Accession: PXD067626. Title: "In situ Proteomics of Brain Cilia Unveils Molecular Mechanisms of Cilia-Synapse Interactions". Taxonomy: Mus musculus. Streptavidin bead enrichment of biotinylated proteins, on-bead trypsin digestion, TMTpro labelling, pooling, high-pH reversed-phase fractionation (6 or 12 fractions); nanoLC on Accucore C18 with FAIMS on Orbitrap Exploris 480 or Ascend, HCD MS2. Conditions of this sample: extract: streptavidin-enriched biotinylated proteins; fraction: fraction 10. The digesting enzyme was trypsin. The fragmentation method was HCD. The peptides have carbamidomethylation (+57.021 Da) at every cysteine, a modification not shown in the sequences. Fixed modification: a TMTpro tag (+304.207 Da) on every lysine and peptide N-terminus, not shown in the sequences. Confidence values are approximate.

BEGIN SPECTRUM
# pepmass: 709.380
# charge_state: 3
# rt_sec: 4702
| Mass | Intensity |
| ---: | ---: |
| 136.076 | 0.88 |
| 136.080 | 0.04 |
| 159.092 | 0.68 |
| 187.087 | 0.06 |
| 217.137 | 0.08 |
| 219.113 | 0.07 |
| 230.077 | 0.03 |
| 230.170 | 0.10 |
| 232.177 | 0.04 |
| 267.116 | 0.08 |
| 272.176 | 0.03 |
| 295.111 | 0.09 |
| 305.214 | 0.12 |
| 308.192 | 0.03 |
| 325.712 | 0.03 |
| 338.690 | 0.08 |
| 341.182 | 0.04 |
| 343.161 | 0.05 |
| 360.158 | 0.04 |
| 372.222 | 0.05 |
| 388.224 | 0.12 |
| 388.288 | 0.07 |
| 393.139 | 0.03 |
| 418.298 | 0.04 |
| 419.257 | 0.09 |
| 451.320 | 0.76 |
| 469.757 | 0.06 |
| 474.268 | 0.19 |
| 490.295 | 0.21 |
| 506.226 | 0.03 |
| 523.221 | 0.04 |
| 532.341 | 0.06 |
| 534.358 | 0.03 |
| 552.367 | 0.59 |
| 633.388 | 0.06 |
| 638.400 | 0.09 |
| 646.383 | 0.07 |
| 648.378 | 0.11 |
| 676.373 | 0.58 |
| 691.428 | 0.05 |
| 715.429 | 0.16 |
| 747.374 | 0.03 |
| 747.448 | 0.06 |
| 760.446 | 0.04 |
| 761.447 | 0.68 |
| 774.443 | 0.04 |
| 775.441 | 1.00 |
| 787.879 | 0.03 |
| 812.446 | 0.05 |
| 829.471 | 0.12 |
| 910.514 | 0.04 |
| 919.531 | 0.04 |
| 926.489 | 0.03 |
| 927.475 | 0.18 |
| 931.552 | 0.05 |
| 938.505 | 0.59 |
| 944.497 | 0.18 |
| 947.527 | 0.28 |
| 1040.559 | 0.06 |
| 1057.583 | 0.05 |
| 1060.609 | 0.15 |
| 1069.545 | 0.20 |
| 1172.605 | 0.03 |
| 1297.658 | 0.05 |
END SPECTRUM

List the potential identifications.
NAWVYMLDNYTK [confident]

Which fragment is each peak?
imm(Y) (136.08), imm(W) (159.09), internal-DN (230.08), internal-YM-CO (267.12), internal-YM (295.11), cleaved tag (305.21), internal-LDN (343.16), internal-MLD (360.16), internal-DNY (393.14), b1 (419.26), y1 (451.32), b2 (490.30), internal-LDNY (506.23), internal-YMLD (523.22), y2-H2O (534.36), y2 (552.37), a3 (648.38), b3 (676.37), y3 (715.43), a4 (747.45), b4 (775.44), y4-NH3 (812.45), y4 (829.47), a5 (910.51), y5-H2O (926.49), y5-NH3 (927.48), b5 (938.51), y5 (944.50), y6-NH3 (1040.56), y6 (1057.58), b6 (1069.55), b8 (1297.66)

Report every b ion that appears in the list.
b1, b2, b3, b4, b5, b6 and b8.